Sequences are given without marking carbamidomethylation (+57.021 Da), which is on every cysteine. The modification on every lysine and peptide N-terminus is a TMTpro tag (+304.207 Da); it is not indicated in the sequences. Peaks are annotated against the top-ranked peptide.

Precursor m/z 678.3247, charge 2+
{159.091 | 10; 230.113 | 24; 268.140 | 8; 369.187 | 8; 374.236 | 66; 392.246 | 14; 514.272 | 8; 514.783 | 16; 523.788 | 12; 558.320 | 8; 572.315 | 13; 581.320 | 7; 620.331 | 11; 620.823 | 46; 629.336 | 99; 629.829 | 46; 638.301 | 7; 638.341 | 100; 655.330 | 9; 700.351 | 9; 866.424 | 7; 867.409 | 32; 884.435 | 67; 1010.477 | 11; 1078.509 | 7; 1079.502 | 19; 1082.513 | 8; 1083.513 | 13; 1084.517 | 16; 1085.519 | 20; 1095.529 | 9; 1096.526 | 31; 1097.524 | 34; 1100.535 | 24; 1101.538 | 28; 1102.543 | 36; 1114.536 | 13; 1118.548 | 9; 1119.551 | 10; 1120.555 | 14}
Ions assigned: y2 at 230.11 | y4 at 514.27 | y5 at 700.35 | y7 at 884.44 | y3-NH3 at 369.19 | y7-H2O at 866.42 | y7-NH3 at 867.41 | b3-H3PO4 at 558.32 | b6-H3PO4++ at 514.78 | parent-H3PO4++ at 629.34 | int(PSWQR) at 655.33 | imm(W) at 159.09
Plausible peptides:
1. S[Phospho]PSWQRPN (confidence 99%)
Modifications: phosphorylation on S1
Elemental formula: C50[13C]7H88N15[15N]2O19P
Monoisotopic mass: 1354.6356 Da
Share of listed intensity explained: 32%
Bond coverage: 4 of 7
From protein: PDZ and LIM domain protein 5 (PDLIM5, Q96HC4)
Neutral mass: 1354.635 Da
Order not fixed by the main ion series: P2-S3, Q5-R6, P7-N8

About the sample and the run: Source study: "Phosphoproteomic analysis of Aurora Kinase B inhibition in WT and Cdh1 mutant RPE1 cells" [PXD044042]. This sample is of Homo sapiens origin. Conditions of this sample: strain: RPE1; material: cells; tmt mix: wild type and Cdh1 mutant, barasertib and untreated. Peptides were produced with trypsin as the protease. Instrument and fragmentation method: Orbitrap Eclipse, HCD.